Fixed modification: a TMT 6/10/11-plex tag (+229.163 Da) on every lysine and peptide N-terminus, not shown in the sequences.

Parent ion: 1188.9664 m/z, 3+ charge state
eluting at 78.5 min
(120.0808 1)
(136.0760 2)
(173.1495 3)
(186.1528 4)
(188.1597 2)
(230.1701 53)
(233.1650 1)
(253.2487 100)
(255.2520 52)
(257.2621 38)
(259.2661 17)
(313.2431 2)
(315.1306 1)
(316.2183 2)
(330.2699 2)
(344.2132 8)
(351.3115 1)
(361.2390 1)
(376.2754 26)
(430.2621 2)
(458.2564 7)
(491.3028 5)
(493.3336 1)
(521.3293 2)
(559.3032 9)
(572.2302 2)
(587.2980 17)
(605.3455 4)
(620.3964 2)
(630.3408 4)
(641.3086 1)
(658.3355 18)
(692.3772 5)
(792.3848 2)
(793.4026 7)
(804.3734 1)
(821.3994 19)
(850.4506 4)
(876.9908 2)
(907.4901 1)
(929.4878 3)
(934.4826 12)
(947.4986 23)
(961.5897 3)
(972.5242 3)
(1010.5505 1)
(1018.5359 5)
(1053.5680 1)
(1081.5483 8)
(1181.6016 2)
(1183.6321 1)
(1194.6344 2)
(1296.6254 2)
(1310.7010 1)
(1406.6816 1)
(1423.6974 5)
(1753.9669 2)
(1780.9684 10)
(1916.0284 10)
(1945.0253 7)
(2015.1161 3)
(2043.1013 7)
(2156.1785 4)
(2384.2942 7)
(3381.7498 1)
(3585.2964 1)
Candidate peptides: {"NNEAYLFINDKYVLLDYAPGTSNDK": "near certain"}
Mods: only the fixed ones
Molecular formula: C154[13C]12H253N34[15N]3O49
Calculated mass: 3563.8756 Da
Mass error: +0.5 ppm
Matched intensity: 53%
Bonds covered: 22 of 24
Observed mass: 3563.877 Da
Fragment ions:
376.2754,y1+
491.3028,y2+
605.3455,y3+
692.3772,y4+
850.4506,y6+
947.4986,y7+
1018.5359,y8+
1181.6016,y9+
1296.6254,y10+
344.2132,b1+
458.2564,b2+
587.2980,b3+
658.3355,b4+
821.3994,b5+
934.4826,b6+
1081.5483,b7+
1194.6344,b8+
1423.6974,b10+
1780.9684,b11+
972.5242,b12++
2043.1013,b13+
2156.1785,b14+
2384.2942,b16+
929.4878,y7-H2O+
641.3086,b4-NH3+
804.3734,b5-NH3+
1406.6816,b10-NH3+
316.2183,a1+
430.2621,a2+
559.3032,a3+
630.3408,a4+
793.4026,a5+
315.1306,int NEA
493.3336,int KY-CO
521.3293,int KY
572.2302,int PGTSND
620.3964,int KYV
120.0808,immonium F
136.0760,immonium Y
230.1701,intact tag

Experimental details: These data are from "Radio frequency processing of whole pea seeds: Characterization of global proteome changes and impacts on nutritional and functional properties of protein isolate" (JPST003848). This sample is of Lathyrus oleraceus subsp. oleraceus origin. Sample details: material: seed protein isolate. Proteins were cut into peptides with trypsin. Instrument: Q Exactive.